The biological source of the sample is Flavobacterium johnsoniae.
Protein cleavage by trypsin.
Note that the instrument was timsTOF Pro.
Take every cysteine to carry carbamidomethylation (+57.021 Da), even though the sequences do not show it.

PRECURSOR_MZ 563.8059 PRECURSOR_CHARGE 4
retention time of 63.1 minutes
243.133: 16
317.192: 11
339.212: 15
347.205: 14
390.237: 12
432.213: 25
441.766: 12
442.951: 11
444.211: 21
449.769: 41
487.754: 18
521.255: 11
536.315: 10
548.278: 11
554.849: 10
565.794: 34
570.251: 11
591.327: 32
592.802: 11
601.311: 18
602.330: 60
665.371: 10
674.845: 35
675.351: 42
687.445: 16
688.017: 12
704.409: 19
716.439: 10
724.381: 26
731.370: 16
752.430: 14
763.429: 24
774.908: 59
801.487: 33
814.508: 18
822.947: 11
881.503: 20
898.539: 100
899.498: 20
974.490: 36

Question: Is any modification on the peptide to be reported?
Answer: Modifications to report: none.

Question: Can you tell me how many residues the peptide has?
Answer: The peptide has 21 residues.

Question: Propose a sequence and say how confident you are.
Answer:
* KPDHLITVFAGVDKEAVDAAR [99%]

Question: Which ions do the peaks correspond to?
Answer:
mz,ion
317.192,y3
432.213,y4
602.330,y6
731.370,y7
974.490,y9
487.754,y9++
565.794,y11++
601.311,y12++
674.845,y13++
724.381,y14++
774.908,y15++
591.327,b5
704.409,b6
592.802,y12-NH3++
822.947,y16-NH3++
752.430,b14-H2O++
444.211,DKEA internal
675.351,y13++ isotope

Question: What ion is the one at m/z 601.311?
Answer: The ion y12++ gives the peak at m/z 601.311; it corresponds to the last 12 residues (AGVDKEAVDAAR), charge 2+.

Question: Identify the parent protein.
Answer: Putative bacilliredoxin, YphP/YqiW family (SAMN05444388_108102, A0A1M5RDR2), residues 66 to 86; it is shared, with other genes numbering 1.

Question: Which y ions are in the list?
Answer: y3, y4, y6, y7, y9, y11, y12, y13, y14 and y15.